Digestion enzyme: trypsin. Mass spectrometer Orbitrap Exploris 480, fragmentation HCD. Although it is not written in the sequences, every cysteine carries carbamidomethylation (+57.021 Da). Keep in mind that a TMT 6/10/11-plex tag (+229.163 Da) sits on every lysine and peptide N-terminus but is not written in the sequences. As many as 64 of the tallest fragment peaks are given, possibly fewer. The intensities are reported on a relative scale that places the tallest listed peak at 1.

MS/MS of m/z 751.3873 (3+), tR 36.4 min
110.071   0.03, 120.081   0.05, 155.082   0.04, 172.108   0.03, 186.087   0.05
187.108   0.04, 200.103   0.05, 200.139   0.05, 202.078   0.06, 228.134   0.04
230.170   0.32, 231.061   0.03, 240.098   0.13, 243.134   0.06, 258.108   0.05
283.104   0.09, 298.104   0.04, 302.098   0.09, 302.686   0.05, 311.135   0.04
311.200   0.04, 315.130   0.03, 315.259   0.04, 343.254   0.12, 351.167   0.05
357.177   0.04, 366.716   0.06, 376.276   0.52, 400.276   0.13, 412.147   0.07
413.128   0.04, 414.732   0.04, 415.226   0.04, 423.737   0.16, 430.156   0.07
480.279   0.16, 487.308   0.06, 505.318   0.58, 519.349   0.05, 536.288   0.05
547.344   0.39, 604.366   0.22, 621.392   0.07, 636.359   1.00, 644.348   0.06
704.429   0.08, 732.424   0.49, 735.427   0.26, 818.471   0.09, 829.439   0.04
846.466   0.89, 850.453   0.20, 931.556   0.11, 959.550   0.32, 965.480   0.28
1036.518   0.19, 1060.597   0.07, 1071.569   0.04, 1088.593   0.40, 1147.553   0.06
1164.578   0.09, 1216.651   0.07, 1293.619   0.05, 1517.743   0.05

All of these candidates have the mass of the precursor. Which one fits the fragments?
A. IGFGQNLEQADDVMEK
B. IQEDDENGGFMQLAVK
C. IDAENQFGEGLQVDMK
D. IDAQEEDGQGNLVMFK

A, which is IGFGQNLEQADDVMEK. b and y ions with a match: 19 for A, 2 for B, 2 for C and 2 for D.

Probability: 0.90
Fragment ions: 120.08: F immonium, 172.11: int(QA-CO), 186.09: int(GQ), 200.10: int(QA), 200.14: int(NL-CO), 228.13: int(NL), 230.17: cleaved tag, 231.06: int(DD), 240.10: int(EQ-H2O), 243.13: int(LE), 258.11: int(EQ), 302.10: int(ADD), 315.13: int(QAD), 315.26: a1, 343.25: b1, 357.18: int(NLE), 376.28: y1, 400.28: b2, 430.16: int(QADD), 487.31: y2-H2O, 505.32: y2, 519.35: a3, 547.34: b3, 604.37: b4, 636.36: y3, 704.43: a5, 732.42: b5, 735.43: y4, 818.47: a6, 829.44: b6-NH3, 846.47: b6, 850.45: y5, 931.56: a7, 959.55: b7, 965.48: y6, 1036.52: y7, 1060.60: a8, 1071.57: b8-NH3, 1088.59: b8, 1147.55: y8-NH3, 1164.58: y8, 1216.65: b9, 1293.62: y9, 1517.74: b12